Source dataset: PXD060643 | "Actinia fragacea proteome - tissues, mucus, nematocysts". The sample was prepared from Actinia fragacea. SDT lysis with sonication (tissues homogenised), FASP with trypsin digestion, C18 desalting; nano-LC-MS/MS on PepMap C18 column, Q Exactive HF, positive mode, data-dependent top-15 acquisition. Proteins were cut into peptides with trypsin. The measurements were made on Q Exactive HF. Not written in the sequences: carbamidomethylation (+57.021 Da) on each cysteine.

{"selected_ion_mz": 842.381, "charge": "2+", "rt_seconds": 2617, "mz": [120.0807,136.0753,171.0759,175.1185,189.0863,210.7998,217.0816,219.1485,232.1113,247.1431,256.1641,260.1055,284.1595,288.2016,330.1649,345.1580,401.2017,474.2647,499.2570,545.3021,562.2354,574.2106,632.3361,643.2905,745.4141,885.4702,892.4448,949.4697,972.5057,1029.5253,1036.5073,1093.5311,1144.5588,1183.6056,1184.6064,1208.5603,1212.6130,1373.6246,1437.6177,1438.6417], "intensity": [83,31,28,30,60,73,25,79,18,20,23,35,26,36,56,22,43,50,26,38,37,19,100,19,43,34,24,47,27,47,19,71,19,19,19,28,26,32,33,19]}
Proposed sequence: VFDNDGSGM[Oxidation]ISAGELR (probable, 90%)
Modifications: oxidation on M9
Explained intensity: 59%
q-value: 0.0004
Precursor neutral mass: 1682.747 Da
Order taken from the database: V1-F2, D3-N4, G13-E14
Ions assigned: y1 = 175.1185, y2 = 288.2016, y4 = 474.2647, y5 = 545.3021, y6 = 632.3361, y7 = 745.4141, y8 = 892.4448, y9 = 949.4697, y10 = 1036.5073, y11 = 1093.5311, y12 = 1208.5603, y14 = 1437.6177, b2 = 247.1431, y9-64 = 885.4702, y10-64 = 972.5057, y11-64 = 1029.5253, y12-64 = 1144.5588, y14-64 = 1373.6246, b5-17 = 574.2106, a2 = 219.1485, Imm-F = 120.0807